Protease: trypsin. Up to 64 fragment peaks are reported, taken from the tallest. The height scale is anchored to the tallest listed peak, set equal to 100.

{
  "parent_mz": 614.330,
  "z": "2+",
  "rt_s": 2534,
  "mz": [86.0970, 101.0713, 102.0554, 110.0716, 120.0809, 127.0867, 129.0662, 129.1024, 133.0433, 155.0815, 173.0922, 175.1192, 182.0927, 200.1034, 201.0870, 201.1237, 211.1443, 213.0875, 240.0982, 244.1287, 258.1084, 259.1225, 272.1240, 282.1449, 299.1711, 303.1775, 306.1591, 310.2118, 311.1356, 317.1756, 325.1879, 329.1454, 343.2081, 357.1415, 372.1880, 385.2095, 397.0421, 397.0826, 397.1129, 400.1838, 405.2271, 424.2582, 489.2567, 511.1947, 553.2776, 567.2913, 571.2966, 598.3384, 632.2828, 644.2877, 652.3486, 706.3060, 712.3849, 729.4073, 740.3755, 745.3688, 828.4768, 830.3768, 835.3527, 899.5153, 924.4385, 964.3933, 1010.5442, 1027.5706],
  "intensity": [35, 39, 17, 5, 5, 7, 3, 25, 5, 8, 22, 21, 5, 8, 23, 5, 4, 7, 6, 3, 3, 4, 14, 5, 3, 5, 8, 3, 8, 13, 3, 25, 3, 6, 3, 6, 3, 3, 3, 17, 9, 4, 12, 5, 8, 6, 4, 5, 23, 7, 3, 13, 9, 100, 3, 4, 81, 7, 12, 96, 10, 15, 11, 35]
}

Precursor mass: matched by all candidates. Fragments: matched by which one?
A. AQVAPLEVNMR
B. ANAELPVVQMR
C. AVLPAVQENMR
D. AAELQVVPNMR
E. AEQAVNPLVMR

The answer is E.

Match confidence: 0.99
Labelled peaks:
immonium L/I 86.0970
immonium Q 101.0713
immonium E 102.0554
a2 173.0922
y1 175.1192
internal QA 200.1034
b2 201.0870
internal PL 211.1443
internal EQ-H2O 240.0982
internal EQ 258.1084
internal QAV 299.1711
y2 306.1591
internal PLV 310.2118
b3-H2O 311.1356
internal NPL 325.1879
b3 329.1454
a4 372.1880
b4 400.1838
y3 405.2271
internal VNPL 424.2582
y5-NH3 598.3384
y6-NH3 712.3849
y6 729.4073
y7 828.4768
y8 899.5153
y9-NH3 1010.5442
y9 1027.5706